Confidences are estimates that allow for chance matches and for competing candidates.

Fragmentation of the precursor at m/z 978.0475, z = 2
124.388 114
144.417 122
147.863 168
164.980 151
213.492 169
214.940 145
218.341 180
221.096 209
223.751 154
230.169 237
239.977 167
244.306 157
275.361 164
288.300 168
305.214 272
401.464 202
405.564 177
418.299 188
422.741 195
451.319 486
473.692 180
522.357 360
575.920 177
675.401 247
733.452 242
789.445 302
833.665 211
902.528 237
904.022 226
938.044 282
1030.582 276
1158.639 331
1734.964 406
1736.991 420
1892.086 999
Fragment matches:
mz,ion
305.214,tag ion
418.299,b1
451.319,y1
522.357,y2
675.401,b3
733.452,y4-64
789.445,b4
902.528,b5
1030.582,b6
1158.639,b7
Possible peptides: {"[TMTpro]-LEQNLQQM[Oxidation]QAK[TMTpro]": "99%"}
Modified residues: a TMTpro tag on the N-terminus, oxidation on M8 and a TMTpro tag on K11
Monoisotopic mass: 1954.0803 Da
Matched intensity: 34%
Backbone bonds with an ion: 8 of 10
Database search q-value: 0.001
Observed mass: 1954.080 Da
Residues the ladder does not order: E2-Q3, M8-Q9

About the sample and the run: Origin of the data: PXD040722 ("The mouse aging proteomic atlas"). The sample is from Mus musculus. Conditions of this sample: strain: C57BL/6J; genotype: wild type; mixed in run: ages 6, 15, 24 and 30 months. Protease: trypsin. Note that the instrument was Orbitrap Fusion Lumos.